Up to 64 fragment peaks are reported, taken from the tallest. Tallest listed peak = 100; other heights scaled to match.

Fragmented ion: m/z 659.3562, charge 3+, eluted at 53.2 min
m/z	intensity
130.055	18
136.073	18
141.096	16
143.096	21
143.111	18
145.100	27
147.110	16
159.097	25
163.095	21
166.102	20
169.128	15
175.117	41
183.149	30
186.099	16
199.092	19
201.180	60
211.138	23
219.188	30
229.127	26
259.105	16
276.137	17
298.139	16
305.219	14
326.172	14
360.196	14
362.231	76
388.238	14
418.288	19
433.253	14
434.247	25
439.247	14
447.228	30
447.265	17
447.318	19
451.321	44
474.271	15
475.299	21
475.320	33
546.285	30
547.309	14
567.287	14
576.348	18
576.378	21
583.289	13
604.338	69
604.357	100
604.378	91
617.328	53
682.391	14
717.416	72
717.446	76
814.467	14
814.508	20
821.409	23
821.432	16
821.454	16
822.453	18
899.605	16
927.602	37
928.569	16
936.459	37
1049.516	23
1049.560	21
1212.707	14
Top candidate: [+304.2054]-GIELPILDGFAVSNAR (prob. 99%)
Modifications: an iTRAQ 8-plex tag on the N-terminus
Error: -29.2 ppm
Share of listed intensity explained: 40%
Backbone bonds with an ion: 14 of 15
Protein: Lipid-binding serum glycoprotein C-terminal domain-containing protein (Ahy_B07g088730, A0A444YFB4)
Protein positions: 448-463
Organism: Arachis hypogaea
Precursor neutral mass: 1975.047 Da
Residues the ladder does not order: N14-A15
Peak identities: 175.117 -> y1; 229.127 -> y2-NH3; 276.137 -> int GFA; 360.196 -> y3; 362.231 -> b1; 439.247 -> int PILD; 447.228 -> y4; 447.318 -> a2; 475.320 -> b2; 546.285 -> y5; 576.378 -> a3; 604.357 -> b3; 617.328 -> y6; 717.446 -> b4; 814.508 -> b5; 821.432 -> y8; 927.602 -> b6; 936.459 -> y9; 1049.516 -> y10; 1212.707 -> b9

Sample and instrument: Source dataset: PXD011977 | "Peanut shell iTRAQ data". Sample source (organism): Arachis hypogaea. Sample conditions: run type: fraction series; material: shell; extract: high-pH reversed-phase peptide fraction; itraq channels: mixed treatment conditions. Proteins were proteolysed with trypsin. Mass spectrometer used: TripleTOF 5600.